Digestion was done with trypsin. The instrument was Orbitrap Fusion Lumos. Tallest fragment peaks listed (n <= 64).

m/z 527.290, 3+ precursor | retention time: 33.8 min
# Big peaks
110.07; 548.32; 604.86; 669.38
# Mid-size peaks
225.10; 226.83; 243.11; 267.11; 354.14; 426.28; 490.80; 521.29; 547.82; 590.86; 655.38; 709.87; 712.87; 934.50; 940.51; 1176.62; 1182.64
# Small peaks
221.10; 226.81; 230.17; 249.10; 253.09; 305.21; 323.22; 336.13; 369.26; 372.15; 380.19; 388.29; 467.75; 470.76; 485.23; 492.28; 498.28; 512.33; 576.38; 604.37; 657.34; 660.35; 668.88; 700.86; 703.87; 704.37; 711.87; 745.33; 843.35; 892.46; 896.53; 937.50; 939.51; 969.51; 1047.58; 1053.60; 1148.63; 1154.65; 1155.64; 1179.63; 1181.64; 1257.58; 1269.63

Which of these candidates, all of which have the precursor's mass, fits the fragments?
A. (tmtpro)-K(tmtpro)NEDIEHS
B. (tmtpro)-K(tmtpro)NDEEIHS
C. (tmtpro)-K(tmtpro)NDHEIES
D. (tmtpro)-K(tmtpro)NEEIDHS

Candidate A.

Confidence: almost certain
Explained peaks: 548.32 (b4^2+); 110.07 (imm H); 669.38 (b6^2+); 604.86 (b5^2+); 243.11 (y2); 225.10 (y2-H2O); 267.11 (int EH); 490.80 (b3^2+); 521.29 (parent-H2O^3+); 354.14 (y3-H2O); 426.28 (b2^2+); 372.15 (y3); 249.10 (int EH-H2O); 369.26 (b1^2+); 485.23 (y4); 843.35 (y7); 305.21 (tag ion); 380.19 (int IEH)